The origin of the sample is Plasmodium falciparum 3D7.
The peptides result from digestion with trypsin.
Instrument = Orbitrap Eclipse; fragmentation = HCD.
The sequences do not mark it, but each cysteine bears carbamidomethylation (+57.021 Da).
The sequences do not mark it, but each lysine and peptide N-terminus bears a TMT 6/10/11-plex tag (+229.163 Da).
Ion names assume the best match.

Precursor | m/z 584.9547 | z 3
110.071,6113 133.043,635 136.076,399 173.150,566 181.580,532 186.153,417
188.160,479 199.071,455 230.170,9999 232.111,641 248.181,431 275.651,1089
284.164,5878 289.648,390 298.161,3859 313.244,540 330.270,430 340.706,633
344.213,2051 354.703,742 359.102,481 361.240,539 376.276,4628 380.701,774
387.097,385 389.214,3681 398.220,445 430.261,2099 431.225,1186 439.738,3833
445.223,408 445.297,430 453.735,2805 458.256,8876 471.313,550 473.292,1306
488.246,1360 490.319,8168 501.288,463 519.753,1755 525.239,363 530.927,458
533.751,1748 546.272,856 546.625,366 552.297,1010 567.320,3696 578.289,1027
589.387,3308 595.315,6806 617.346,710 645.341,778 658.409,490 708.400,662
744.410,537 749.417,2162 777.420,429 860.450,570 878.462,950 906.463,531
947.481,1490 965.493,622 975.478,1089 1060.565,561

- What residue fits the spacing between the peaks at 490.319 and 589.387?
  Peak-to-peak difference 99.068; matches valine (V), residue mass 99.068.

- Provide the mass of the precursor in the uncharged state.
  The m/z less the proton mass (1.00728), all multiplied by 3, is 1751.842 Da.

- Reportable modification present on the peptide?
  Yes, phosphorylation on S5.

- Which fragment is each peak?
  376.276: y1 +K, 490.319: y2 +N, 589.387: y3 +V, 749.417: y4 +C, 878.462: y5 +E, 439.738: y5++, 344.213: b1 +N, 458.256: b2 +N, 595.315: b3 +H, 298.161: b3++, 708.400: b4 +L, 354.703: b4++, 473.292: y2-NH3, 860.450: y5-H2O, 431.225: y5-NH3++, 947.481: y6-H3PO4, 1060.565: y7-H3PO4, 578.289: b3-NH3, 289.648: b3-NH3++, 777.420: b5-H3PO4, 389.214: b5-H3PO4++, 906.463: b6-H3PO4, 453.735: b6-H3PO4++, 533.751: b7-H3PO4++, 430.261: a2, 567.320: a3, 552.297: precursor-H3PO4+++, 110.071: imm H, 133.043: imm C(cam), 230.170: intact tag

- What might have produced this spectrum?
  NNHLS[+79.9663]ECVNK (0.99)

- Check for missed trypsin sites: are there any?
  None.

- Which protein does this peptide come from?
  Tetratricopeptide repeat protein, putative (PF3D7_1241900, Q8I510), residues 342 to 351.

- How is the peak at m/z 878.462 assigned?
  For m/z 878.462, the assignment is y5: the last 5 residues (ECVNK), charge 1+.

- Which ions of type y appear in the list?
  y1, y2, y3, y4 and y5.